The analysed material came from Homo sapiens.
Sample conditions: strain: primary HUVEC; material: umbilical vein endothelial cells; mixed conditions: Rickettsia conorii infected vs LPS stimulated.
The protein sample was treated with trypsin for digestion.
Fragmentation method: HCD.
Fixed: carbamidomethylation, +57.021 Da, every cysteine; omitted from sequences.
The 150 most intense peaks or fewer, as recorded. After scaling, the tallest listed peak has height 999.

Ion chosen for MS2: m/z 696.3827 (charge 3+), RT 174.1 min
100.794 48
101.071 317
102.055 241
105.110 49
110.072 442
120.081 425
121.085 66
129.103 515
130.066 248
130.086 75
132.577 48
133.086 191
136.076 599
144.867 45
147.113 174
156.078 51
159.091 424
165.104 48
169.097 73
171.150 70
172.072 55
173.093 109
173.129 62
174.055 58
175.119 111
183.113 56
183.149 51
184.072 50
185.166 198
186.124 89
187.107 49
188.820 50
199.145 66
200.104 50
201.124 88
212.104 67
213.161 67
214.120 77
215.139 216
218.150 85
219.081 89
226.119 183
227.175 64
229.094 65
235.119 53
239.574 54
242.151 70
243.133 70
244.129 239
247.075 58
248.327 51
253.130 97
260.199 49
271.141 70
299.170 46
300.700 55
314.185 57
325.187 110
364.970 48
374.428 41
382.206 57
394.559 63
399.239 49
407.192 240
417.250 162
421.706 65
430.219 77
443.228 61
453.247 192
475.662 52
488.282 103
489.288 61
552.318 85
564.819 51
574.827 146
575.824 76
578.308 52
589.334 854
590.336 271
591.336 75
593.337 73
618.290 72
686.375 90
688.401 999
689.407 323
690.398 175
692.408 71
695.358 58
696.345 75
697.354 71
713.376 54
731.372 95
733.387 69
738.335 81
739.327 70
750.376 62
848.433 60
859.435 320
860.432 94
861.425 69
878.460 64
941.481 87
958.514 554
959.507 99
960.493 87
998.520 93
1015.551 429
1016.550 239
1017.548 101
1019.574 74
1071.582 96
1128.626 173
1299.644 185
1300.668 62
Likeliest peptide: DKYPNLQVIGGNVVTAAQAK picked at isotope +1, 90%
Modified residues: none | Molecular formula: C92H152N26O29 | Theoretical neutral mass: 2085.1219 Da | Share of listed intensity explained: 61% | Backbone bonds with an ion: 14 of 19 | From protein: Inosine-5'-monophosphate dehydrogenase 2 (IMPDH2, P12268) | Residues: 292-311 | Taxon: Homo sapiens | Stretches of unproven order: D1-K2, P4-N5, G11-V13, A17-Q18
Labelled peaks: Q immonium = 101.071 | y1-H2O+ = 129.103 | y1-NH3+ = 130.086 | Y immonium = 136.076 | y1+ = 147.113 | internal VV-CO = 171.150 | internal GN = 172.072 | internal TA = 173.093 | internal VI-CO = 185.166 | internal NV-CO = 186.124 | internal VV = 199.145 | internal AQ = 200.104 | y2-NH3+ = 201.124 | internal PN = 212.104 | internal VI = 213.161 | internal NV = 214.120 | y2+ = 218.150 | b2-H2O+ = 226.119 | internal GGN = 229.094 | internal LQ = 242.151 | b2+ = 244.129 | internal GNV = 271.141 | internal PNL = 325.187 | y4-H2O+ = 399.239 | b3+ = 407.192 | y4+ = 417.250 | b7-NH3++ = 421.706 | b7++ = 430.219 | internal PNLQ = 453.247 | y5+ = 488.282 | y5+ iso1 = 489.288 | internal PNLQV = 552.318 | y12++ = 564.819 | y6+ = 589.334 | y6+ iso1 = 590.336 | y6+ iso2 = 591.336 | b5+ = 618.290 | y7+ = 688.401 | y7+ iso1 = 689.407 | b6-H2O+ = 713.376 | b6+ = 731.372 | b7+ = 859.435 | b7+ iso1 = 860.432 | b8-NH3+ = 941.481 | b8+ = 958.514 | y11-NH3+ = 998.520 | y11+ = 1015.551 | y11+ iso1 = 1016.550 | y11+ iso2 = 1017.548 | b9+ = 1071.582 | b10+ = 1128.626